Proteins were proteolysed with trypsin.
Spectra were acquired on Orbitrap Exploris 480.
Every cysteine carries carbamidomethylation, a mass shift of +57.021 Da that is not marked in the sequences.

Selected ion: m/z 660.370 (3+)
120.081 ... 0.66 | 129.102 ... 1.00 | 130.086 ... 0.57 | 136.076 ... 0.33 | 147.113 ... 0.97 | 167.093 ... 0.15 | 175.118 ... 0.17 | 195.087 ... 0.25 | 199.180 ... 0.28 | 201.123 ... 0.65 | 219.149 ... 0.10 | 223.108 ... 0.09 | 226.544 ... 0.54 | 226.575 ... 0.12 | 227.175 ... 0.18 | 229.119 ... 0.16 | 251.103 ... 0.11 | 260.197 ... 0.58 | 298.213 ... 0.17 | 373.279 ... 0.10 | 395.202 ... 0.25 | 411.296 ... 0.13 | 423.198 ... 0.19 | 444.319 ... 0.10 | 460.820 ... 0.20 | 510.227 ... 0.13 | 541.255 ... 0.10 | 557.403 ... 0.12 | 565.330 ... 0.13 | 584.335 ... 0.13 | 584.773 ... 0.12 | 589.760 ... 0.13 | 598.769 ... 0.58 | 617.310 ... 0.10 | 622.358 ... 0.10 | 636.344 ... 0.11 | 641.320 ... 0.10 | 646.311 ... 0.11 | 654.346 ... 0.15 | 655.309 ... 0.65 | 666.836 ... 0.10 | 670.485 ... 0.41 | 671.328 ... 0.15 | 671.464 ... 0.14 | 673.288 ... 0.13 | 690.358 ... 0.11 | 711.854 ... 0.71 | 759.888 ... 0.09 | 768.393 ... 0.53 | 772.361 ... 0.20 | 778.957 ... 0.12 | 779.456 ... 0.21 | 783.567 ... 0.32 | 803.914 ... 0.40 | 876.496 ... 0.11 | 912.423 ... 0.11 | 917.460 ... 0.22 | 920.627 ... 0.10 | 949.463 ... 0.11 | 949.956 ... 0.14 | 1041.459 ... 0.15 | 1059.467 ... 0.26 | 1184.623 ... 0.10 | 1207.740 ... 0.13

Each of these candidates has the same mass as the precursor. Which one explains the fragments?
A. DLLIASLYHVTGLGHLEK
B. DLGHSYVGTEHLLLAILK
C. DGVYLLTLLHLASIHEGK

Option B: DLGHSYVGTEHLLLAILK. b and y ions matched in the spectrum: 2 for A, 22 for B and 2 for C.

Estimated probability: 0.99
Fragment assignments: 129.10 [y1-H2O], 130.09 [y1-NH3], 136.08 [Imm-Y], 147.11 [y1], 167.09 [int GH-CO], 195.09 [int GH], 199.18 [int LL-CO], 201.12 [a2], 223.11 [int SY-CO], 227.18 [int LL], 229.12 [b2], 251.10 [int SY], 260.20 [y2], 298.21 [int LLA], 373.28 [y3], 395.20 [a4], 411.30 [int LLLA], 423.20 [b4], 444.32 [y4], 460.82 [y8²⁺], 510.23 [b5], 557.40 [y5], 584.34 [y16³⁺], 589.76 [b11-H2O²⁺], 598.77 [b11²⁺], 646.31 [b12-H2O²⁺], 655.31 [b12²⁺], 670.49 [y6], 673.29 [b6], 711.85 [b13²⁺], 768.39 [b14²⁺], 772.36 [b7], 778.96 [y14²⁺], 779.46 [y14²⁺ iso1], 783.57 [y7], 803.91 [b15²⁺], 912.42 [b9-H2O], 920.63 [y8], 1041.46 [b10-H2O], 1059.47 [b10], 1207.74 [y11]